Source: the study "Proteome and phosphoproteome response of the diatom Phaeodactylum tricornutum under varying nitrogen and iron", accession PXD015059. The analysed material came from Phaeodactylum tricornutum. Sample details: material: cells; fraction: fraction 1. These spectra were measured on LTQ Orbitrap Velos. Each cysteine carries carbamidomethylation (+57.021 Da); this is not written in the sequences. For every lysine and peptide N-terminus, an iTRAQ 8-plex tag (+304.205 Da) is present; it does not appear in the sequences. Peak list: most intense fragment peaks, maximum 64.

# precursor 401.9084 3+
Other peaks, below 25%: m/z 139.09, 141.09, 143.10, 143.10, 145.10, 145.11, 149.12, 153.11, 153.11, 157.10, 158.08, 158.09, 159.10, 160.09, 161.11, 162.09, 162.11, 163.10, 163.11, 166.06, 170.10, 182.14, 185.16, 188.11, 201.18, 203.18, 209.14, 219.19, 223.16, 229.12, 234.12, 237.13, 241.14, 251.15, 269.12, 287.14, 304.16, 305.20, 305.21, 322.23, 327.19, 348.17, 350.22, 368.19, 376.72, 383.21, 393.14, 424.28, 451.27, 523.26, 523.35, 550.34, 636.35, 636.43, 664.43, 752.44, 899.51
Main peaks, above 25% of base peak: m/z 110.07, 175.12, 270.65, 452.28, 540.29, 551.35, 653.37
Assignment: FVIHVER 98%
Explained intensity: 73% | Bond coverage: 5 of 6 | Stretches of unproven order: H4-V5
Matched peaks: 175.12 (y1); 304.16 (y2); 540.29 (y4); 270.65 (y4++); 653.37 (y5); 327.19 (y5++); 752.44 (y6); 376.72 (y6++); 452.28 (b1); 551.35 (b2); 664.43 (b3); 158.09 (y1-NH3); 287.14 (y2-NH3); 523.26 (y4-NH3); 636.35 (y5-NH3); 424.28 (a1); 523.35 (a2); 636.43 (a3); 209.14 (internal-HV-CO); 223.16 (internal-IH-CO); 229.12 (internal-VE); 237.13 (internal-HV); 251.15 (internal-IH); 350.22 (internal-VIH); 110.07 (immonium H); 305.21 (tag ion)